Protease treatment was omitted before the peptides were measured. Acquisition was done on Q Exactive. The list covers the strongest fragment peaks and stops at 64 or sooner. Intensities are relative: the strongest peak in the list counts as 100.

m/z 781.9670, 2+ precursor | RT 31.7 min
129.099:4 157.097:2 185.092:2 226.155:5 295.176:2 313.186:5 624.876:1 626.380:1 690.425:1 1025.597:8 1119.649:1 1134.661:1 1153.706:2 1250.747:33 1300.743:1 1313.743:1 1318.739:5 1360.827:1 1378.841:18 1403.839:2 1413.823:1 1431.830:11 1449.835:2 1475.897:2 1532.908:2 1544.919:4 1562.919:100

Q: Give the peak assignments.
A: 157.097 a2; 185.092 b2; 226.155 int. PK; 295.176 b3-H2O; 313.186 b3; 1025.597 y9; 1250.747 y11; 1300.743 b12-H2O; 1318.739 b12; 1360.827 y12-H2O; 1378.841 y12; 1403.839 a13; 1413.823 b13-H2O; 1431.830 b13; 1475.897 y13; 1562.919 precursor

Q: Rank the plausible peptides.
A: SPKPKPSRPELTIL
Confidence: near certain

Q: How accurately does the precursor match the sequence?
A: The mass error is +0.2 ppm, as the calculated m/z is 781.9669.